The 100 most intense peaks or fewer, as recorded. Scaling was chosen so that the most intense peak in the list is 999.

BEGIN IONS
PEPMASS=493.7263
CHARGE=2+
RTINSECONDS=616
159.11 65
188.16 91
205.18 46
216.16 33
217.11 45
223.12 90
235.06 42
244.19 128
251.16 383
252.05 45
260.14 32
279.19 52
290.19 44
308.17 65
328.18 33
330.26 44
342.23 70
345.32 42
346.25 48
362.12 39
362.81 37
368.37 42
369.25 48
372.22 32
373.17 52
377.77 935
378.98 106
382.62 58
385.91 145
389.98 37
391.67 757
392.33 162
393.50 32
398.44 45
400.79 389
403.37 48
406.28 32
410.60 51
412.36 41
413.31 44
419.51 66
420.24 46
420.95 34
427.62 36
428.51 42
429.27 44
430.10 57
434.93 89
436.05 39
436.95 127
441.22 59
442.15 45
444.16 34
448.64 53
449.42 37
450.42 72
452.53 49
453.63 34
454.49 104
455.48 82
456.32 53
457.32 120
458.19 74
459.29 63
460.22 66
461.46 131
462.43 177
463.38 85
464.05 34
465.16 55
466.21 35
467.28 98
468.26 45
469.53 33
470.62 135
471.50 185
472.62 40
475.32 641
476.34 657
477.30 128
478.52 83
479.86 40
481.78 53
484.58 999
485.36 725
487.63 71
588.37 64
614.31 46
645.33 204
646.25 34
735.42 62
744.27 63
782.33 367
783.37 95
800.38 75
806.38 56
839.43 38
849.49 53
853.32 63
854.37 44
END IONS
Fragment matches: y1 = 205.18; y2 = 342.23; y6 = 614.31; y7++ = 385.91; b2 = 217.11; b3 = 373.17; b6 = 588.37; b7 = 645.33; b8 = 782.33; b8++ = 391.67; p-H2O++ = 484.58; Imm-W = 159.11; b7 isotope = 646.25; b8 isotope = 783.37
Sequence: SERGSAGHW
ID confidence: firm
PTMs: none | Molecular formula: C41H59N15O14 | Calculated mass: 985.4366 Da | Share of listed intensity explained: 25% | Bonds covered: 5 of 8 | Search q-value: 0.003 | Protein's organism: Homo sapiens | Cleavage: one end was not made by the enzyme | Residues the ladder does not order: S1-E2, G4-A6

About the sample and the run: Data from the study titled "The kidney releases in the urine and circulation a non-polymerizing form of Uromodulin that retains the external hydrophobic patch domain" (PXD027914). The analysed material came from Homo sapiens. Experimental condition: method: Orbitrap Fusion Lumos, chymotrypsin digest, CID. The digest was prepared with chymotrypsin. Fragmentation was carried out by CID. The fragment scans are low resolution (about ±0.5 m/z).